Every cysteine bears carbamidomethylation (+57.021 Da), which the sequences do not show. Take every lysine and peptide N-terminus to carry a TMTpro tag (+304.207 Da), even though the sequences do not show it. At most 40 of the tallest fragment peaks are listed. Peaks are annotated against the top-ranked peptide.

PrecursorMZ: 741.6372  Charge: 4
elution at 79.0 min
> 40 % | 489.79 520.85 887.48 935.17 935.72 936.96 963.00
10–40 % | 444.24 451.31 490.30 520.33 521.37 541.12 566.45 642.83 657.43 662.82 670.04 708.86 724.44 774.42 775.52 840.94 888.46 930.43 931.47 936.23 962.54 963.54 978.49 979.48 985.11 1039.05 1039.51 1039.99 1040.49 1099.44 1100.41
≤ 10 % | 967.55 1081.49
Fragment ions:
m/z 451.31: y1
m/z 566.45: y2
m/z 978.49: y6
m/z 489.79: y6 2+
m/z 1039.05: y16 2+
m/z 774.42: b5
m/z 887.48: b6
m/z 1081.49: b8
m/z 935.17: b15-H2O 2+
m/z 670.04: y9 2+ or b10 2+
m/z 775.52: b5 M+1
m/z 888.46: b6 M+1
m/z 979.48: y6 M+1
Best hit: AIVDALPPPCESACTVPTDVDK
Estimated confidence: high, 90%
Mods: only the fixed ones
Precursor error: -2.7 ppm
Intensity explained: 38%
Protein: Inorganic pyrophosphatase (PPA1, Q15181)
Residues: 261-282
Measured neutral mass: 2962.520 Da

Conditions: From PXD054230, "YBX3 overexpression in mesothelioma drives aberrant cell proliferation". The sample was taken from Homo sapiens. Conditions of this sample: material: cultured cells; mixed conditions: mesothelioma patient-derived cell lines 7T, 8T, 13T and healthy primary control cells. Protein digestion was performed with trypsin. The fragmentation method was CID, and the measurements were made on Orbitrap Fusion Lumos. Expect fragment mass errors of up to 0.5 m/z.